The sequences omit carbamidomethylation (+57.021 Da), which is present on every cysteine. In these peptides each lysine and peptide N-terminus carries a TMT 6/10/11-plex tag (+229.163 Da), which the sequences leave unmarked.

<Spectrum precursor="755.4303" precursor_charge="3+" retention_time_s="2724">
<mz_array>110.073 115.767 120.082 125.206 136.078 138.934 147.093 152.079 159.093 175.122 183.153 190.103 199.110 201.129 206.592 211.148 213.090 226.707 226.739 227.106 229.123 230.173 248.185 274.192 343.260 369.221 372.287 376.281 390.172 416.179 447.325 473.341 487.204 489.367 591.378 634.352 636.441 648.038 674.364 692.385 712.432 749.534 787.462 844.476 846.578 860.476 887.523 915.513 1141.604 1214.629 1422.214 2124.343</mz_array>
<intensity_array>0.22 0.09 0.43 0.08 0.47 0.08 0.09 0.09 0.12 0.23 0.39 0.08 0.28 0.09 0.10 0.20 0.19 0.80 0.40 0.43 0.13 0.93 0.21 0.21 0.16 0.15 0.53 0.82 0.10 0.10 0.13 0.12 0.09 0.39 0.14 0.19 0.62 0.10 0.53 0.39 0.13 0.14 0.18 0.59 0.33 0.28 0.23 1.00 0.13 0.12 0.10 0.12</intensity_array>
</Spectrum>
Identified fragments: 376.281 = y1; 489.367 = y2; 636.441 = y3; 749.534 = y4; 846.578 = y5; 674.364 = b4; 787.462 = b5; 844.476 = b6; 915.513 = b7; 1141.604 = b9; 887.523 = a7; 390.172 = internal-PEY; 120.082 = imm(F); 136.078 = imm(Y); 230.173 = whole tag
Peptide: SLEDLGAPEYNPIFLK (confident, 99%)
Chemical formula: C100[13C]8H168N20[15N]2O30
Precursor mass error: +8.2 ppm
Backbone bonds with an ion: 10 of 15
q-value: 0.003

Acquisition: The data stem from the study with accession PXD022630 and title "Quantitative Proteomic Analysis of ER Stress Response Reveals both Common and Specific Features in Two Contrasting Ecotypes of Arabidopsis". Material from Arabidopsis thaliana was analysed. Whole 9-day-old seedlings treated 12 h with 5 µg/mL tunicamycin or untreated; urea lysis, TCA precipitation, trypsin digestion, TMT labelling, high-pH reverse-phase fractionation, nanoLC-MS/MS on Q Exactive Plus. Recorded for this sample: material: whole seedlings. The protein sample was treated with trypsin for digestion. The peptide ions were fragmented by HCD.